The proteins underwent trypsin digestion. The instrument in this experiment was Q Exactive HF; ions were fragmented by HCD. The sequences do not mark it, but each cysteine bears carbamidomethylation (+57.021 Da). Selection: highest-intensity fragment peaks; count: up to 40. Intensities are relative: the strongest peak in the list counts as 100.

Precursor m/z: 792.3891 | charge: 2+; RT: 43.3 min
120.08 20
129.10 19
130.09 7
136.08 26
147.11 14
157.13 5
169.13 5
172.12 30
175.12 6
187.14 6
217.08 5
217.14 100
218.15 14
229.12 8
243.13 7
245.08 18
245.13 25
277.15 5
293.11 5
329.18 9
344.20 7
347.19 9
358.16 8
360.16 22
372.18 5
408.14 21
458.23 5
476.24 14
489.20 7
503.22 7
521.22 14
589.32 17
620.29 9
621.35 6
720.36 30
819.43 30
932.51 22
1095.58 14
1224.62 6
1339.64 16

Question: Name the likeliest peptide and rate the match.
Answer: MLDEYLVMLEEAK
Chance of being right: 0.99

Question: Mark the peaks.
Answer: 147.11 y1, 218.15 y2, 347.19 y3, 476.24 y4, 589.32 y5, 720.36 y6, 819.43 y7, 932.51 y8, 1095.58 y9, 1224.62 y10, 1339.64 y11, 245.13 b2, 360.16 b3, 489.20 b4, 129.10 y1-H2O, 130.09 y1-NH3, 329.18 y3-H2O, 458.23 y4-H2O, 217.14 a2, 217.08 int. DE-CO, 229.12 int. LD, 243.13 int. LE, 245.08 int. DE, 277.15 int. YL, 293.11 int. EY, 344.20 int. LVM, 358.16 int. LDE, 372.18 int. LEE, 408.14 int. DEY, 503.22 int. MLEE, 521.22 int. LDEY, 136.08 immonium Y

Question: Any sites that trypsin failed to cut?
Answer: No site was missed.

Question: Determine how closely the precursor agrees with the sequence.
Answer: With a calculated m/z of 792.3884, the error comes to +0.9 ppm.

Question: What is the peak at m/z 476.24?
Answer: Peak m/z 476.24 -> y4: the last 4 residues (EEAK), charge 1+.

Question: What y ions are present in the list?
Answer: y1, y2, y3, y4, y5, y6, y7, y8, y9, y10 and y11.